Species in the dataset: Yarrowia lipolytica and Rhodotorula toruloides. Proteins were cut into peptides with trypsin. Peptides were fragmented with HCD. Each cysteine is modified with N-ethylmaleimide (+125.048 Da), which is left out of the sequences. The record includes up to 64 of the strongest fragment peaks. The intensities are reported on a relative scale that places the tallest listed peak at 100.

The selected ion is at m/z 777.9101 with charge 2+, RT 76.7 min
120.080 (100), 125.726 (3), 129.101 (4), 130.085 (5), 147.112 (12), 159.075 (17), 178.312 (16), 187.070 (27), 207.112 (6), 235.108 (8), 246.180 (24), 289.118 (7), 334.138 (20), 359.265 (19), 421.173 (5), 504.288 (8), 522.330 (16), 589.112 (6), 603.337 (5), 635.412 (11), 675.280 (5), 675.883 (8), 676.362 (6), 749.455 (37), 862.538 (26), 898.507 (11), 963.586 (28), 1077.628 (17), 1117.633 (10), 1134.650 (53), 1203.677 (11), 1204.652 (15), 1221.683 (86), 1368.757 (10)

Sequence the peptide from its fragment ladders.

With m/z 777.9101 and charge 2+, the precursor has a neutral mass of 1553.806 Da.

We read the y series from the C-terminus, starting from water plus a proton (19.018):
y1 147.112: +128.094 = K
y2 246.180: +99.068 = V
y3 359.265: +113.085 = L/I
y4 522.330: +163.065 = Y
y5 635.412: +113.082 = L/I
y6 749.455: +114.043 = N
y7 862.538: +113.083 = L/I
y8 963.586: +101.048 = T
y9 1077.628: +114.042 = N
y10 1134.650: +57.022 = G
y11 1221.683: +87.033 = S
y12 1368.757: +147.074 = F
Going from the last y ion to the whole peptide (MH+): 186.06 = a mass that would fit A + D, or E + G

The b-ion series, read from the N-terminus, with a start of 1.007 (one proton):
b 187.070: +186.063 = a mass that would fit W, or A + D, or E + G
b 334.138: +147.068 = F
b 421.173: +87.035 = S

So far the sequence reads [186.063 Da]FSGNTLNLYLVK, with masses in place of the unread parts. Read L as L or I.

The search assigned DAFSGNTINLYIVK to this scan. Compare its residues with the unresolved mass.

DA weighs 186.064, for the gap of 186.063.
Calculated mass 1553.809 Da; observed 1553.806 Da.

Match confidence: 0.99
Peak labels:
120.080: imm(F)
129.101: y1-18
130.085: y1-17
147.112: y1
159.075: a2
187.070: b2
207.112: internal FS-28
235.108: internal FS
246.180: y2
334.138: b3
359.265: y3
421.173: b4
522.330: y4
635.412: y5
676.362: y12-17^2
749.455: y6
862.538: y7
963.586: y8
1077.628: y9
1117.633: y10-17
1134.650: y10
1203.677: y11-18
1204.652: y11-17
1221.683: y11
1368.757: y12